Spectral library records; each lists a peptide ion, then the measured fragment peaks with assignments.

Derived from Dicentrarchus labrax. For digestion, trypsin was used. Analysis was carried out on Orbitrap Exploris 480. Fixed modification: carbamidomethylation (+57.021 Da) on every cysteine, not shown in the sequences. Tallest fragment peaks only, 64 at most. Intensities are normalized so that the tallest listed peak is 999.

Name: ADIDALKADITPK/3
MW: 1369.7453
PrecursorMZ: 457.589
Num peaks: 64
120.081 382
129.102 732 y(1)-H2O
130.086 121 y(1)-NH3
136.076 369
141.066 539
143.118 52
147.113 282 y(1)
157.134 67
159.077 474 a(2)
159.091 53
175.072 73
175.119 162
187.072 397 b(2)
187.145 123 internal-IT-CO
201.123 402 internal-DI-CO
203.065 56
215.139 86 internal-IT
223.107 276
226.155 160 y(2)-H2O
229.117 285 internal-DI
242.186 68 internal-LK
244.133 52
244.165 999 y(2)
248.033 125
249.160 76
254.151 52
300.154 245 b(3)
344.147 116 internal-DID
345.212 128 y(3)
353.549 108
386.730 139 y(7)^2
386.790 50
401.207 55
415.182 153 b(4)
428.250 53 internal-DALK
440.287 102 y(4)-H2O
478.793 209 y(9)^2
486.219 50 b(5)
499.283 63
527.290 57
529.296 133
531.297 76
532.303 130
536.307 353 y(10)^2
541.244 55
573.328 113 y(5)
592.846 226 y(11)^2
640.308 140
641.851 61 y(12)-NH3^2
642.373 59
644.360 397 y(6)
650.367 201 y(12)^2
662.347 79
663.346 173
680.405 53
727.397 110 b(7)
772.462 277 y(7)
803.367 71
810.449 56
828.449 97
885.541 112 y(8)
956.570 57 y(9)
1056.557 51
1071.608 85 y(10)
Assignment confidence: high